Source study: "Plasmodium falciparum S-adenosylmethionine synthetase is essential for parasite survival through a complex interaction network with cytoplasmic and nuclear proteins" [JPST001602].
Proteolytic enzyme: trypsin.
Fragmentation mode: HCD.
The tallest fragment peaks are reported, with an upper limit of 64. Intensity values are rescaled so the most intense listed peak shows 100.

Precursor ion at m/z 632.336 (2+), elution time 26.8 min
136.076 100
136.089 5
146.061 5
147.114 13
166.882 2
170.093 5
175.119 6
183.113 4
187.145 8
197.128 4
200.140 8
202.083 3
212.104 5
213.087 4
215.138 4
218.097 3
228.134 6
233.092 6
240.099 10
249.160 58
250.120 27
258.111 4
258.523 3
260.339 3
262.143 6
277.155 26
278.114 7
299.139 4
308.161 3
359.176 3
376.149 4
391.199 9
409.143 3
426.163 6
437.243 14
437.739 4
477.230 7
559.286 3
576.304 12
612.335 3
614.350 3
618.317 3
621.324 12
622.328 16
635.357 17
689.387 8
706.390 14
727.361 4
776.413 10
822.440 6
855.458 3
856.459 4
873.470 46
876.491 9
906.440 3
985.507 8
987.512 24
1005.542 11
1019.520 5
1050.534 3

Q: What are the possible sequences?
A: YLNPSLSNLDK
Confidence in the match: 0.99

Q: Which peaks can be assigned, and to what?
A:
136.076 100 immonium Y
136.089 5 none
146.061 5 none
147.114 13 y1
166.882 2 none
170.093 5 none
175.119 6 none
183.113 4 none
187.145 8 none
197.128 4 none
200.140 8 int LN-CO
202.083 3 int SN
212.104 5 int NP
213.087 4 none
215.138 4 none
218.097 3 none
228.134 6 int LN
233.092 6 none
240.099 10 none
249.160 58 a2
250.120 27 none
258.111 4 none
258.523 3 none
260.339 3 none
262.143 6 y2
277.155 26 b2
278.114 7 none
299.139 4 int NPS
308.161 3 none
359.176 3 none
376.149 4 none
391.199 9 b3
409.143 3 none
426.163 6 none
437.243 14 y8^2
437.739 4 none
477.230 7 none
559.286 3 none
576.304 12 y5
612.335 3 int PSLSNL
614.350 3 none
618.317 3 none
621.324 12 none
622.328 16 none
635.357 17 none
689.387 8 y6
706.390 14 none
727.361 4 none
776.413 10 y7
822.440 6 none
855.458 3 y8-H2O
856.459 4 none
873.470 46 y8
876.491 9 none
906.440 3 none
985.507 8 b9-NH3
987.512 24 y9
1005.542 11 none
1019.520 5 none
1050.534 3 none

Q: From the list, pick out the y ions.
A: y1, y2, y5, y6, y7, y8 and y9.

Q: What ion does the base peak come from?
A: Peak at m/z 136.076, assigned immonium Y: the immonium ion of tyrosine.

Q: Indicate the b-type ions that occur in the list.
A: b2 and b3.